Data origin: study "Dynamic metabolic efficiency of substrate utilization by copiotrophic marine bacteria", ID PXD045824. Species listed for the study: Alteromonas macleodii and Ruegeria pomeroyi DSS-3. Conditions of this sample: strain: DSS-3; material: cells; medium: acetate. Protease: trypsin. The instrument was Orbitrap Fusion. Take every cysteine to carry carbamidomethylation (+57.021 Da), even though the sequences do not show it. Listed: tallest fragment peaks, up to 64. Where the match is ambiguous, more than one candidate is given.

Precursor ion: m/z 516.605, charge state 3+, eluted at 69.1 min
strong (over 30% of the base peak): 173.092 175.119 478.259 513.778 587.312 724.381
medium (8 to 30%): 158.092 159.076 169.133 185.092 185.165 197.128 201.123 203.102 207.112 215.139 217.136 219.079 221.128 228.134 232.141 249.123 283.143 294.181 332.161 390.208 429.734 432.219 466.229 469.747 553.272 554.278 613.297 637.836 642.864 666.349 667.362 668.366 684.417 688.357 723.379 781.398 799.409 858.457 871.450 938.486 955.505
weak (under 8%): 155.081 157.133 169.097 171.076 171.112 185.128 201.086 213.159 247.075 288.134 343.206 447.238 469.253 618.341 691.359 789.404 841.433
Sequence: TATTFAPPVMEARR 99%
Modified residues: none; Formula: C67H110N20O20S; Theoretical neutral mass: 1546.7926 Da; Cleavages seen: 7 of 13; Observed mass: 1546.793 Da; Stretches of unproven order: T1-A2, P8-R13
Ion assignments: 155.081: b2-18; 158.092: y1-17; 169.097: int AP; 169.133: int PV-28; 173.092: b2; 175.119: y1; 185.092: int TT-18; 197.128: int PV; 201.086: int EA; 203.102: int TT; 221.128: int TF-28; 249.123: int TF; 294.181: int PPV; 429.734: y7^2+; 469.253: y8-18^2+; 469.747: y8-17^2+; 478.259: y8^2+; 513.778: y9^2+; 587.312: y10^2+; 637.836: y11^2+; 688.357: y12^2+; 841.433: y7-17; 858.457: y7; 938.486: y8-17; 955.505: y8